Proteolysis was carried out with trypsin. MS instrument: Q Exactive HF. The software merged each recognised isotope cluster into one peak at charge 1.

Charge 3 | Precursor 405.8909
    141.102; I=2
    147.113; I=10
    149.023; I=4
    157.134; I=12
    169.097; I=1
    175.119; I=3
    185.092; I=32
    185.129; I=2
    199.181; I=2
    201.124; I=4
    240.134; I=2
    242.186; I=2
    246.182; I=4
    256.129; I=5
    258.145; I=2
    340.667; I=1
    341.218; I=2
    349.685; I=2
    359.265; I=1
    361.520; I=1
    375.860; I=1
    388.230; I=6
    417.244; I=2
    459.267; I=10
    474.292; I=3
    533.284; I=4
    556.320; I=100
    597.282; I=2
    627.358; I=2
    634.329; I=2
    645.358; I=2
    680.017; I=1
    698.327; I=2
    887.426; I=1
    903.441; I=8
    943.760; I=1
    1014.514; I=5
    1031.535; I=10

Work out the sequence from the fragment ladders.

Since the precursor at m/z 405.8909 has charge 3+, its neutral mass is 1214.651 Da.

Here is the y series, read from the C-terminus and starting from water plus a proton (19.018):
y1 147.113: +128.095 = K
y2 246.182: +99.069 = V
y3 359.265: +113.083 = L/I
y4 474.292: +115.027 = D
y6 645.358: +171.066 = a gap that could be G + N
y8 903.441: +258.083 = a mass that would fit E + E
y9 1031.535: +128.094 = K
Step from the final y ion to the whole peptide (MH+): 184.12 = a gap that could be A + L/I

These singly charged ions give only part of the sequence: [gap 184.12]K[gap 258.083][gap 171.066]DLVK. L = Leu or Ile.

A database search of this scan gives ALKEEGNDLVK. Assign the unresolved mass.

- AL: calculated 184.121, observed 184.12
- EE: calculated 258.085, observed 258.083
- GN: calculated 171.064, observed 171.066
Total: 1214.651 Da calculated, 1214.651 Da from the precursor.

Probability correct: 99%
Assigned peaks:
y1: 147.113
y2: 246.182
y3: 359.265
y4: 474.292
y6: 645.358
y8: 903.441
y9: 1031.535
b2: 185.129
y9-NH3: 1014.514
a2: 157.134